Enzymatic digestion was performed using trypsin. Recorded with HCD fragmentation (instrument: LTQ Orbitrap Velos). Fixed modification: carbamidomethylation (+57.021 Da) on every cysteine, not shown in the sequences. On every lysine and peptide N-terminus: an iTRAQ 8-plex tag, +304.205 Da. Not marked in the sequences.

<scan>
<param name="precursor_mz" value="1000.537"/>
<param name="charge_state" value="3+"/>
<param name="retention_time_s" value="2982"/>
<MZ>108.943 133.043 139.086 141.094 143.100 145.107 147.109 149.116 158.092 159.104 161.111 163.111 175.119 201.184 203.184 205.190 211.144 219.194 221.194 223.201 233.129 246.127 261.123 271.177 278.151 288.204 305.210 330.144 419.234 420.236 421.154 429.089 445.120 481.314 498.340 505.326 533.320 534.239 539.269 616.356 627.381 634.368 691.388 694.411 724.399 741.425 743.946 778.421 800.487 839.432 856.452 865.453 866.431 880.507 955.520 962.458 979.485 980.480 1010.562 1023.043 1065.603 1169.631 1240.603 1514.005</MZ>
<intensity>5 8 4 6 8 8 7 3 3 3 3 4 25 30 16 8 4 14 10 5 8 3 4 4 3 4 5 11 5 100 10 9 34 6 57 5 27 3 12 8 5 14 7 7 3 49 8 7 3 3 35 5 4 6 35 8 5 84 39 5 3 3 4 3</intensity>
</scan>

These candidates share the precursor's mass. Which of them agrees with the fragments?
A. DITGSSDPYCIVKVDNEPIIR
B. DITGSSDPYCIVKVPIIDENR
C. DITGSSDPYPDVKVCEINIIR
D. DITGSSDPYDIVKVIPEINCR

Candidate A: DITGSSDPYCIVKVDNEPIIR. b and y ions with a match: 21 for A, 17 for B, 12 for C and 11 for D.

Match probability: 0.99
Matched peaks: 133.04 [immonium C(cam)], 158.09 [y(1)-NH3], 175.12 [y(1)], 211.14 [int(PI)], 233.13 [int(PY-CO)], 261.12 [int(PY)], 271.18 [y(2)-NH3], 288.20 [y(2)], 305.21 [intact tag], 420.24 [b(1)], 421.15 [int(PYC)], 481.31 [y(4)-NH3], 498.34 [y(4)], 505.33 [a(2)], 533.32 [b(2)], 534.24 [int(PYCI)], 616.36 [b(3)-H2O], 627.38 [y(5)], 634.37 [b(3)], 691.39 [b(4)], 694.41 [y(9) 2+], 724.40 [y(6)-NH3], 741.43 [y(6)], 743.95 [y(10) 2+], 778.42 [b(5)], 800.49 [y(11) 2+], 839.43 [y(7)-NH3], 856.45 [y(7)], 865.45 [b(6)], 880.51 [y(12) 2+], 955.52 [y(8)], 980.48 [b(7)], 1010.56 [y(14) 2+], 1023.04 [b(13) 2+], 1065.60 [int(PYCIVK)], 1240.60 [b(9)]